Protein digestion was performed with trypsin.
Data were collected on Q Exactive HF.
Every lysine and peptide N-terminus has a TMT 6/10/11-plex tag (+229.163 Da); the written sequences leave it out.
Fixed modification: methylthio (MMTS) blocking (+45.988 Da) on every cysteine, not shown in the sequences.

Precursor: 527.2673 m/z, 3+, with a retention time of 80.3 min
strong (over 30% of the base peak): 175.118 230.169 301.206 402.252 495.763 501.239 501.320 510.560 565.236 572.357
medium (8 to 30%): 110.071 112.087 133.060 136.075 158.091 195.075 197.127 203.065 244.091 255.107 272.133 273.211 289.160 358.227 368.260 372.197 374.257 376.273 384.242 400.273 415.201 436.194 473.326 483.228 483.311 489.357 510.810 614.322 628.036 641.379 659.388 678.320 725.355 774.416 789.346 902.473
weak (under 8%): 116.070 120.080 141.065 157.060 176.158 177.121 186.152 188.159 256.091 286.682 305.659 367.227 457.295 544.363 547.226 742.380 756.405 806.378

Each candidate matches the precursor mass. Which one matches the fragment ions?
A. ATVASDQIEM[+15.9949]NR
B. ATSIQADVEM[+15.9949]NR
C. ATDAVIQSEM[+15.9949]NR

Candidate A. Matches (b and y ions) = 13 for A, 6 for B and 6 for C.

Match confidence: secure, 99%
Labelled peaks: 112.09 is Imm-R-NH3, 158.09 is y1-NH3+, 175.12 is y1+, 203.07 is int. SD, 230.17 is cleaved tag, 244.09 is int. DQ, 272.13 is y2-NH3+, 273.21 is a1+, 289.16 is y2+, 301.21 is b1+, 372.20 is y3-CH4SO+, 374.26 is a2+, 384.24 is b2-H2O+, 402.25 is b2+, 436.19 is y3+, 473.33 is a3+, 483.31 is b3-H2O+, 501.24 is y4-CH4SO+, 501.32 is b3+, 544.36 is a4+, 547.23 is y4-H2O+, 565.24 is y4+, 572.36 is b4+, 614.32 is y5-CH4SO+, 641.38 is b5-H2O+, 659.39 is b5+, 678.32 is y5+, 742.38 is y6-CH4SO+, 756.41 is b6-H2O+, 774.42 is b6+, 789.35 is y6-NH3+, 806.38 is y6+, 902.47 is b7+